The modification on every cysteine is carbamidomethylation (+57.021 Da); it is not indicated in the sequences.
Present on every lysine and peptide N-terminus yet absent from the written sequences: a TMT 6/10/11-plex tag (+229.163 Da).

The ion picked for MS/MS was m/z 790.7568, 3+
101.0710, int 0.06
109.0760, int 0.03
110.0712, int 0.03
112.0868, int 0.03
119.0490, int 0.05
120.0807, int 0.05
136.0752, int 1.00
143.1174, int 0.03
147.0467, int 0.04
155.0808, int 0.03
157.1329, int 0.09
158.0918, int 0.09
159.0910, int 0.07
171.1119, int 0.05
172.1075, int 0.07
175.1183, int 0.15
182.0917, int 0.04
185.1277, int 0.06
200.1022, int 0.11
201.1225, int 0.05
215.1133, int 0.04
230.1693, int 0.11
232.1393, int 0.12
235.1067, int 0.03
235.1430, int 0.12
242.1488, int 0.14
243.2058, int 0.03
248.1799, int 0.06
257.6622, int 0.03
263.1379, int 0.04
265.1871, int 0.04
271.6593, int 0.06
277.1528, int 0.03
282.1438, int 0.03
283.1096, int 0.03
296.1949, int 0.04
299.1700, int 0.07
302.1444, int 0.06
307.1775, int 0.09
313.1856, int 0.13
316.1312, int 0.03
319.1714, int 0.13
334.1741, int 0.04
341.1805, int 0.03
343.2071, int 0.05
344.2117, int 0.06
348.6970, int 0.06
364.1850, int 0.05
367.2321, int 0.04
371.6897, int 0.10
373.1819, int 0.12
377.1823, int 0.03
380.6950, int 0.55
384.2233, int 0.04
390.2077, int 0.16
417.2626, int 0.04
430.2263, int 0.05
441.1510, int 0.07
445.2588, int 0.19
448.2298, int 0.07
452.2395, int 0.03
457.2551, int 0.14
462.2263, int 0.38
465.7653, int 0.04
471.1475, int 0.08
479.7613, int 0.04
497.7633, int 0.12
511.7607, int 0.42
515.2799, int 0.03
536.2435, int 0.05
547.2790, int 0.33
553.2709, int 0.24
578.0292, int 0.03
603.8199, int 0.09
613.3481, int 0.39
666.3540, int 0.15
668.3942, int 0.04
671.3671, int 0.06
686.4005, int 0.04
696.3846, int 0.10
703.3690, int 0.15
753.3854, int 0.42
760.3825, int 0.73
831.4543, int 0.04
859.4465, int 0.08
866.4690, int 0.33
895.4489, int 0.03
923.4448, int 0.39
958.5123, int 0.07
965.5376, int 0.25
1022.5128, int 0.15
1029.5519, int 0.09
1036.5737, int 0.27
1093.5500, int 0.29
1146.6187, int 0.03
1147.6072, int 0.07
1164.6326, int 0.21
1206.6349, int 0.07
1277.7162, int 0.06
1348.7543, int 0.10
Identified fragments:
175.1183  y1
232.1393  y2
319.1714  y3
390.2077  y4
553.2709  y5
666.3540  y6
753.3854  y7
866.4690  y8
965.5376  y9
1036.5737  y10
1164.6326  y11
1277.7162  y12
1348.7543  y13
344.2117  b1
445.2588  b2
613.3481  b4
760.3825  b5
923.4448  b6
1022.5128  b7
1093.5500  b8
1206.6349  b9
158.0918  y1-NH3
215.1133  y2-NH3
302.1444  y3-NH3
373.1819  y4-NH3
536.2435  y5-NH3
1146.6187  y11-H2O
1147.6072  y11-NH3
696.3846  b5-CH4SO
859.4465  b6-CH4SO
958.5123  b7-CH4SO
1029.5519  b8-CH4SO
417.2626  a2
895.4489  a6
143.1174  internal VA-CO
157.1329  internal AI-CO
171.1119  internal VA
172.1075  internal QA-CO
185.1277  internal AI
200.1022  internal QA
201.1225  internal LS
235.1067  internal YA
235.1430  internal YV-CO
242.1488  internal IQ
263.1379  internal YV
277.1528  internal LY
299.1700  internal QAV
313.1856  internal AIQ
316.1312  internal PAM[Oxidation]
334.1741  internal YVA
364.1850  internal SLY
384.2233  internal AIQA
101.0710  Q immonium
112.0868  R-NH3 immonium
136.0752  Y immonium
230.1693  intact tag
Best candidate: NTPAM[Oxidation]YVAIQAVLSLYASGR
Probability correct: 99%
Mods: oxidation on M5; Calculated monoisotopic mass: 2369.2616 Da; Intensity explained: 68%; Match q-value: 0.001; Precursor neutral mass: 2369.249 Da

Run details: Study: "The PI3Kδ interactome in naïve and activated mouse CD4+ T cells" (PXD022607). Sample source (organism): Mus musculus. Sample details: material: CD4+ T cell blasts; extract: streptavidin affinity purification; mixed: p110δ-AviTag vs control pull-down, unstimulated vs TCR-stimulated. Proteolytic enzyme: trypsin. Note that the data were acquired on Q Exactive Plus with HCD fragmentation.